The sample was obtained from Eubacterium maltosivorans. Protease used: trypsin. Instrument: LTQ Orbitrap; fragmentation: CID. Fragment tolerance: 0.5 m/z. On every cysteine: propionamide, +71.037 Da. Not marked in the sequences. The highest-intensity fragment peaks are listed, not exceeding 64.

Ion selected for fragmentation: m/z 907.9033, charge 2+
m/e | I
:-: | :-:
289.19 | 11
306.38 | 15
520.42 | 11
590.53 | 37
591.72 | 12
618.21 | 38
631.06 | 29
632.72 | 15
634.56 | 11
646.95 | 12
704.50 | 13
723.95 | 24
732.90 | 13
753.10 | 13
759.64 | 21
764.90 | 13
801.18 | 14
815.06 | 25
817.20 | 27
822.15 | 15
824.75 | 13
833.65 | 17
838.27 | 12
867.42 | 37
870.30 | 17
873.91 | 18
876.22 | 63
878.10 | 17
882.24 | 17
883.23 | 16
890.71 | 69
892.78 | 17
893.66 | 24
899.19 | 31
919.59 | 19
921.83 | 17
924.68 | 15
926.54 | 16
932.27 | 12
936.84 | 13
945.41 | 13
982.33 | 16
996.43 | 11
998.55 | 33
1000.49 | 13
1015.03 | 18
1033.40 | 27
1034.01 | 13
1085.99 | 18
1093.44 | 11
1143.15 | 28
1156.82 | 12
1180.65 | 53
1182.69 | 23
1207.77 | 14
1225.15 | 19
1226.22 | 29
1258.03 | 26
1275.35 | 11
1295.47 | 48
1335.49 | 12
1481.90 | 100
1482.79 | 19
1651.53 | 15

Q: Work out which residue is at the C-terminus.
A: K, lysine.

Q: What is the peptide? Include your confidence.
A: WFGEDM[Oxidation]TDNINSEIK, probability 0.99

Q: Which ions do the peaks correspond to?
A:
- b4, 520.42
- y5, 590.53
- y5 M+1, 591.72
- y14²⁺, 815.06
- y7, 817.20
- parent-H2O²⁺, 899.19
- y8, 932.27
- b8, 998.55
- y9, 1033.40
- y10, 1180.65
- y11, 1295.47
- y13, 1481.90
- y13 M+1, 1482.79
- b14-NH3, 1651.53

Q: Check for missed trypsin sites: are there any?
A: Missed sites: 0.

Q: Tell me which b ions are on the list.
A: b4 and b8.

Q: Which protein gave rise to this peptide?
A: Amino acid ABC transporter substrate-binding protein (CPZ25_001720, A0A4P9C3Y4), residues 262 to 276.

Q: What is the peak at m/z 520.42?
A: m/z 520.42 is identified as b4, representing the first 4 residues (WFGE), charge 1+.